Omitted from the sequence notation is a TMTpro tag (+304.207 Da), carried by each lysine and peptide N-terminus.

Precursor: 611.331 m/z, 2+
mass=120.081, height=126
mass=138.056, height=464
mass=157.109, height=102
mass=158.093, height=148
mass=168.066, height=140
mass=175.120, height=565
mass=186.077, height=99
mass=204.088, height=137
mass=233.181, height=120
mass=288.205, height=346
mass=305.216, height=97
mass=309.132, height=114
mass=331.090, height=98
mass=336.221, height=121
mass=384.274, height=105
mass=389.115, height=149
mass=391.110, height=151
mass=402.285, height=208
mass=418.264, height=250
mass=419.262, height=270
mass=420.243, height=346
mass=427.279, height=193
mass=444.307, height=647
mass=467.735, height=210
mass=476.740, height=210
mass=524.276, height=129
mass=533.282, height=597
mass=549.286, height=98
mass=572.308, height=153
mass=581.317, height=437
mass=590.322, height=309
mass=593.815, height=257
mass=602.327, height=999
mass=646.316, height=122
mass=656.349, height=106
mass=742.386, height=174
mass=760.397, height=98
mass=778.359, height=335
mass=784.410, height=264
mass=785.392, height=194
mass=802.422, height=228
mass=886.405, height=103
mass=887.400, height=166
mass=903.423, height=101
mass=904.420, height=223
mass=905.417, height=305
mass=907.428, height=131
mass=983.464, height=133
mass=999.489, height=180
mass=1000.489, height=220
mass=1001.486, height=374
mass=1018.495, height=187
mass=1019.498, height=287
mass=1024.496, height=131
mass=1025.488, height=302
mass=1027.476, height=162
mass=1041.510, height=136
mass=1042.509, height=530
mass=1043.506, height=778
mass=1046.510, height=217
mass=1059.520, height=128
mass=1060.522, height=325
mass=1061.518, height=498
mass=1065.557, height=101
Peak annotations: 175.12 -> y1; 288.21 -> y2; 444.31 -> y3; 802.42 -> y6; 420.24 -> b1; 549.29 -> b2; 778.36 -> b4; 467.74 -> b5²⁺; 524.28 -> b6²⁺; 157.11 -> y1-H2O; 158.09 -> y1-NH3; 427.28 -> y3-NH3; 656.35 -> y5-NH3; 784.41 -> y6-H2O; 785.39 -> y6-NH3; 602.33 -> precursor-H2O²⁺; 305.22 -> tag ion
Peptide matches:
#1 DENDRLR (prob. 0.95)
Molecular formula: C43[13C]7H85N15[15N]2O18
Calculated mass: 1220.6434 Da
Bonds covered: 5 of 6

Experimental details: In terms of species, the sample is from Mus musculus. The sample: run type: fraction series; material: hippocampus; fraction: 13. Protease for the digest: trypsin. Data were collected with HCD fragmentation on Orbitrap Exploris 480.